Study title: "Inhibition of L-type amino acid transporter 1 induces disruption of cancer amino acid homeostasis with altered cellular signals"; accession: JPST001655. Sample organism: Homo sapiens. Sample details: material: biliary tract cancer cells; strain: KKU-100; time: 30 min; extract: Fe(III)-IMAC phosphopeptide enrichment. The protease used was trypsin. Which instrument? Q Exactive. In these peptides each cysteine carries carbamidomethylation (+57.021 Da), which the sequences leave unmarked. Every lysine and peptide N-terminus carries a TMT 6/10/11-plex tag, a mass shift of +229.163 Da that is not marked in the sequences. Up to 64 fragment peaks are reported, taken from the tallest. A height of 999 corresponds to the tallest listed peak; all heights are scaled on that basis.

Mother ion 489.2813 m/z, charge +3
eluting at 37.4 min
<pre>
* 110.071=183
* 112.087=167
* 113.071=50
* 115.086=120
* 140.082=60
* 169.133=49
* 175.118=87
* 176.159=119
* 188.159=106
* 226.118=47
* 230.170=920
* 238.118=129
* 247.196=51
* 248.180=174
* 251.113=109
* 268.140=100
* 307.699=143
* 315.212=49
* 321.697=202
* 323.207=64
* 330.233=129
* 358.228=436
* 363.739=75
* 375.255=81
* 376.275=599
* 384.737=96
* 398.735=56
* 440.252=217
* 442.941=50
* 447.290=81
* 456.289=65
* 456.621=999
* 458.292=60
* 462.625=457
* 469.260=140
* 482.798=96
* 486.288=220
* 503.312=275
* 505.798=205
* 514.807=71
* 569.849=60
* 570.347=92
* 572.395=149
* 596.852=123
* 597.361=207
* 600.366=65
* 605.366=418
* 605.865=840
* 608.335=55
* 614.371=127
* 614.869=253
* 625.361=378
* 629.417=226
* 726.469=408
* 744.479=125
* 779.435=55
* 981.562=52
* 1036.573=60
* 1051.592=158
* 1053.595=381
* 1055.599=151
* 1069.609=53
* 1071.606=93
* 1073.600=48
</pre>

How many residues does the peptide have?
It contains 8 residues.

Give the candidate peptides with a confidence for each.
QQRPGT[Phospho]IK
Estimated confidence: high, 99%

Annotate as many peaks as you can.
112.087 -> imm. R-17 | 230.170 -> cleaved tag | 315.212 -> y4-98^2 | 321.697 -> b3^2 | 330.233 -> a1 | 358.228 -> b1 | 363.739 -> y5-98^2 | 376.275 -> y1 | 398.735 -> b5^2 | 440.252 -> b6-98^2 | 456.621 -> precursor-98^3 | 458.292 -> a2 | 469.260 -> b2-17 | 486.288 -> b2 | 572.395 -> y3-98 | 625.361 -> b3-17 | 629.417 -> y4-98 | 726.469 -> y5-98 | 779.435 -> b5-17

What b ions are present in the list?
b1, b2, b3 and b5.